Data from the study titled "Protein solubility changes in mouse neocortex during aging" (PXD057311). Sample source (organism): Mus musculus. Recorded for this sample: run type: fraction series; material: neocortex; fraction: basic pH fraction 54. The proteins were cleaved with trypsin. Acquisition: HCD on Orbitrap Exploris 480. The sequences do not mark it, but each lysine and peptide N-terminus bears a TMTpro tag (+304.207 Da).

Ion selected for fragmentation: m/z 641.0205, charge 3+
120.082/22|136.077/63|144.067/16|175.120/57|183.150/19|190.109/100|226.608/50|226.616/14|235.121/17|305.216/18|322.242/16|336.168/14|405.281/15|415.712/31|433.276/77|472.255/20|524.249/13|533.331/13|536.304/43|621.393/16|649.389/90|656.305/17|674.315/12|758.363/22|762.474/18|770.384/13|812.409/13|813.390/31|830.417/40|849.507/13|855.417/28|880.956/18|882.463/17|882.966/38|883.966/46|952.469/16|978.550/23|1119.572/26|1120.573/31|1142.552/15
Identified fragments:
y_1 +R: 175.120
y_7: 830.417
y_7^2+: 415.712
y_8^2+ +L: 472.255
b_3 +SSG: 536.304
b_4 +L: 649.389
b_5 +I: 762.474
b_6 +S: 849.507
b_7 +E: 978.550
y_7-18: 812.409
y_7-17: 813.390
y_10-17: 1142.552
a_4: 621.393
int. PSEEGR: 656.305
tag ion: 305.216
Suggested sequence: SSGLISELPSEEGRR
Conf.: 0.99
Elemental formula: C74[13C]7H138N22[15N]2O29; Calculated mass: 1920.0237 Da; Share of listed intensity explained: 38%; Cleavages seen: 7 of 14; From protein: F-actin-uncapping protein LRRC16A (Carmil1, Q6EDY6); Position in protein: 971-985; Taxon: Mus musculus; Neutral mass: 1920.040 Da